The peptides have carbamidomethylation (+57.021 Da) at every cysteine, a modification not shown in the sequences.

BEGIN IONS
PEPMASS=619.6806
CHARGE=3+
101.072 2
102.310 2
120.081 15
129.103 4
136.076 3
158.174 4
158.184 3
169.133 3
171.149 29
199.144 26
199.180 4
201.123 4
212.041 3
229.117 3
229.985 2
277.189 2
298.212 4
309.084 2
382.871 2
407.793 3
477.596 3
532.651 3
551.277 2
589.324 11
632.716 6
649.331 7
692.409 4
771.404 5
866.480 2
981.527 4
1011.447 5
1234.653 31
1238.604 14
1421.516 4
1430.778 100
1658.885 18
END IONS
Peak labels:
mz,ion
1430.778,y13
1234.653,y11
171.149,a2
199.144,b2
1658.885,y15
120.081,imm(F)
589.324,y10²⁺
649.331,y5
771.404,y14-H2O²⁺
981.527,y8
201.123,internal VE-CO
298.212,b3
229.117,internal VE
Ranked matches:
1) VVVEPVGPVGFKPETFR: 0.90
Formula: C88H137N21O23 | Precursor mass error: +0.2 ppm | Intensity explained: 76% | From protein: Large ribosomal subunit protein mL37 (MRPL37, Q9BZE1) | Taxon: Homo sapiens | Measured neutral mass: 1856.020 Da | Order not fixed by the main ion series: P5-V6, P8-V9, G10-K12, P13-R17

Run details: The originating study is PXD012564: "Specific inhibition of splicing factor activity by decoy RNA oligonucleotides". Sample organism: Homo sapiens. Sample details: strain: HEK293; material: nuclear extract; extract: biotinylated RNA oligonucleotide pull-down. Digestion was done with trypsin. Measured on Q Exactive. These are deconvoluted peaks, so an ion of higher charge, the precursor included, can appear at its 1+ m/z.